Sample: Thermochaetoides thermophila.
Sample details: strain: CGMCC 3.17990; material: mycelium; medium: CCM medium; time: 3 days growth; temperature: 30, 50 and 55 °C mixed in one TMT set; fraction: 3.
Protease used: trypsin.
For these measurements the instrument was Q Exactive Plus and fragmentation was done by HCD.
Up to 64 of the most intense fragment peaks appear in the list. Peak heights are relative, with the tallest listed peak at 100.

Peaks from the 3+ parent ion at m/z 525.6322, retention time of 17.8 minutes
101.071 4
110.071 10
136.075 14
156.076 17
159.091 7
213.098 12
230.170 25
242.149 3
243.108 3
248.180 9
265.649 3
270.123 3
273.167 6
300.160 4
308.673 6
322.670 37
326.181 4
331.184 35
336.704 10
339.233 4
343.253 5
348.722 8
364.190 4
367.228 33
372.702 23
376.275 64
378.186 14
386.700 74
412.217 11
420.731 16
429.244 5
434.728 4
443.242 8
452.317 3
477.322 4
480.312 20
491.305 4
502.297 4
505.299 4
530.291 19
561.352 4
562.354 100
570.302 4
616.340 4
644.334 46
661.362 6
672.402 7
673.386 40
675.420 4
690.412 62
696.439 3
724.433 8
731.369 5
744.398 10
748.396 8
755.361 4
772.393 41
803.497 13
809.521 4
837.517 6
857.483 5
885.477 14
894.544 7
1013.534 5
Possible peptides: {"[+229.1629]-HYNQLQWK[+229.1629]": "secure"}
Mods: a TMT 6/10/11-plex tag on the N-terminus and a TMT 6/10/11-plex tag on K8
Theoretical neutral mass: 1573.8771 Da
Precursor error: -1.5 ppm
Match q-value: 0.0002
Organism: Chaetomium thermophilum
Precursor neutral mass: 1573.875 Da
Residues the ladder does not order: none
Peak assignments:
- imm Q, 101.071
- imm H, 110.071
- imm Y, 136.075
- imm W, 159.091
- tag ion, 230.170
- internal QL, 242.149
- internal NQ, 243.108
- b_2++, 265.649
- y_2-NH3++, 273.167
- b_3++, 322.670
- a_1, 339.233
- b_1, 367.228
- y_1, 376.275
- b_4-NH3++, 378.186
- b_4++, 386.700
- b_5-NH3++, 434.728
- b_5++, 443.242
- a_2, 502.297
- b_2, 530.291
- y_2, 562.354
- a_3, 616.340
- b_3, 644.334
- y_3-H2O, 672.402
- y_3-NH3, 673.386
- y_3, 690.412
- a_4, 744.398
- b_4-NH3, 755.361
- b_4, 772.393
- y_4, 803.497
- a_5, 857.483
- b_5, 885.477
- b_6, 1013.534